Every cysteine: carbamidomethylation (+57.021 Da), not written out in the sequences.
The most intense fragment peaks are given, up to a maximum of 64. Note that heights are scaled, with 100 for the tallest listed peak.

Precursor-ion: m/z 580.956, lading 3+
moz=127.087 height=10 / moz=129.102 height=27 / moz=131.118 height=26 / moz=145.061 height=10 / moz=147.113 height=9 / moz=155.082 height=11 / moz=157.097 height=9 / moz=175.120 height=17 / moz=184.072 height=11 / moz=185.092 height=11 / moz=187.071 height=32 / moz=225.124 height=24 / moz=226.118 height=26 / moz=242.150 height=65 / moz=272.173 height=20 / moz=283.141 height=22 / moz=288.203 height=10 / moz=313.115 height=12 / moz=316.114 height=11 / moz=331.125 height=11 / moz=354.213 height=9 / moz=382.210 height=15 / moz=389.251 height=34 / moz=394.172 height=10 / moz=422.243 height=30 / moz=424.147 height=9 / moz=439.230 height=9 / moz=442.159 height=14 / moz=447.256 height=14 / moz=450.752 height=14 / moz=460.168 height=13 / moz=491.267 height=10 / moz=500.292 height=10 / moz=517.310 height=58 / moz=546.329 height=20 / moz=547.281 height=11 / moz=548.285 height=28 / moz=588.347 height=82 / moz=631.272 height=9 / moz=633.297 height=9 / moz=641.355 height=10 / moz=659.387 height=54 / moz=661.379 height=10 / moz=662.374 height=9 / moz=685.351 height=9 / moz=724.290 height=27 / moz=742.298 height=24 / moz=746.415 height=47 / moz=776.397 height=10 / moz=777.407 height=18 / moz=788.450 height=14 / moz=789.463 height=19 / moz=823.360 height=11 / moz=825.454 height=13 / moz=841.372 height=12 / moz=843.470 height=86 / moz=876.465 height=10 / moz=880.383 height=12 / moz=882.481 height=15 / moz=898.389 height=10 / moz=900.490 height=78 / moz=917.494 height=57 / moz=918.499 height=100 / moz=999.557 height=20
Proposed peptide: GSGEEGPQVGPSAAQTLR (99%)
Modifications: none; Molecular formula: C71H117N23O28; Matched intensity: 63%; Precursor neutral mass: 1739.846 Da; Stretches of unproven order: G1-S2, G3-E4, G6-Q8
Peak assignments:
mz,ion
127.09,internal GP-CO
129.10,internal VG-CO
145.06,b2
155.08,internal GP
157.10,internal VG
175.12,y1
184.07,b3-H2O
185.09,internal PS
187.07,internal GE
226.12,internal PQ
283.14,internal GPQ
288.20,y2
313.12,b4-H2O
316.11,internal GEE
331.13,b4
382.21,internal GPQV
389.25,y3
422.24,y8++
442.16,b5-H2O
450.75,y9++
460.17,b5
500.29,y10++
517.31,y4
588.35,y5
641.36,y13++
659.39,y6
724.29,b8-H2O
742.30,b8
746.42,y7
823.36,b9-H2O
825.45,y8-H2O
841.37,b9
843.47,y8
880.38,b10-H2O
882.48,y9-H2O
898.39,b10
900.49,y9
999.56,y10

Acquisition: Sampled organism(s): Homo sapiens. These are HCD spectra.